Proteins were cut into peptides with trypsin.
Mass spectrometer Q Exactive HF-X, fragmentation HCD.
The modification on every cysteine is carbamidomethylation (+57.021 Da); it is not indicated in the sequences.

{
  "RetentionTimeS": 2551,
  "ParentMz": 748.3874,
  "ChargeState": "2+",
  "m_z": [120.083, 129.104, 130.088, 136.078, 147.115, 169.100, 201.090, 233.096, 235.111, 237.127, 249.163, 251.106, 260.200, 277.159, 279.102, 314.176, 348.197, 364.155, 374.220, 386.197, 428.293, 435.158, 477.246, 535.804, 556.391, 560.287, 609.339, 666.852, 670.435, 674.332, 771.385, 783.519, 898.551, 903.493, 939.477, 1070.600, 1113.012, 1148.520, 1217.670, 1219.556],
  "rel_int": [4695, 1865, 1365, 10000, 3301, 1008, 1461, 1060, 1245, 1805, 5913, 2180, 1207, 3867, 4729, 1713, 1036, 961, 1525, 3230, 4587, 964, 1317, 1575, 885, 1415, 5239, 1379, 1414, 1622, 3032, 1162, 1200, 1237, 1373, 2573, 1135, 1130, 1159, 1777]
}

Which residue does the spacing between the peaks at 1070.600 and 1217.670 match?
The observed gap, 147.070, agrees with the residue mass of phenylalanine (F), 147.068.

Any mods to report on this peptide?
No.

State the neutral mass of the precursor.
It is 1494.760 Da, since (m/z − 1.00728) × 2 gives that value.

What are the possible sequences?
1. YDFGDDLNKPAIK (prob. 0.99)

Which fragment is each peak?
imm. F 120.083 | y1-H2O 129.104 | y1-NH3 130.088 | imm. Y 136.078 | y1 147.115 | int. PA 169.100 | a2 251.106 | y2 260.200 | b2 279.102 | y4 428.293 | int. DFGD 435.158 | y10^2 535.804 | y5 556.391 | y11^2 609.339 | y12^2 666.852 | y6 670.435 | y7 783.519 | y8 898.551 | y10 1070.600 | y11 1217.670 | b11-NH3 1219.556

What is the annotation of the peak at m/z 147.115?
m/z 147.115 = y1; the last residue (K), charge 1+.

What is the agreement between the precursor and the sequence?
Against the calculated m/z of 748.3750, the error is +16.6 ppm.

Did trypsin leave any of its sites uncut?
Count: 0.